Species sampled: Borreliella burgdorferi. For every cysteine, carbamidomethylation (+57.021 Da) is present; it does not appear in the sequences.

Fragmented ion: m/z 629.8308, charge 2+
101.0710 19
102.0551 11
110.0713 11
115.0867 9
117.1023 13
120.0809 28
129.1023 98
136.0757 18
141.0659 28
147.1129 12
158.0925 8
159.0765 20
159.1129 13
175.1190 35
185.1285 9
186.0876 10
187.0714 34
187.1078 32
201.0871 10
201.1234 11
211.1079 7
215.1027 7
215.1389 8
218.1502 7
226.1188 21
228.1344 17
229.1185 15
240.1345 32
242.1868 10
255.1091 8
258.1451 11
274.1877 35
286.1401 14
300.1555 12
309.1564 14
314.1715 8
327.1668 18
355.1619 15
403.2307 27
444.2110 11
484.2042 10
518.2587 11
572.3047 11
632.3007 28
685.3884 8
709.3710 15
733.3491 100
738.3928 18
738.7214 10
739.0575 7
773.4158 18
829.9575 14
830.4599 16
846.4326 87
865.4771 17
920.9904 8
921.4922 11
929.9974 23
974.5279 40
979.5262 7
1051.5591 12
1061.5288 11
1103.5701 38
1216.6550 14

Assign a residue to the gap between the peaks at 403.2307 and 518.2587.
The spacing comes out at 115.0280. That corresponds to aspartate (D), residue mass 115.0269.

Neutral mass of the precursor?
1257.647 Da, found by subtracting 1.00728 from the m/z and multiplying the difference by 2.

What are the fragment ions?
102.0551 imm(E), 158.0925 y1-17, 175.1190 y1, 274.1877 y2, 403.2307 y3, 444.2110 internal-LTND, 518.2587 y4, 632.3007 y5, 733.3491 y6, 846.4326 y7, 974.5279 y8, 1103.5701 y9

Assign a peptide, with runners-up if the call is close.
(ac)-LEKLTNDEVR
Confidence: very likely

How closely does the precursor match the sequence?
Compared with the calculated m/z (629.8355), the error amounts to -7.5 ppm.

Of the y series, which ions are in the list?
y1, y2, y3, y4, y5, y6, y7, y8 and y9.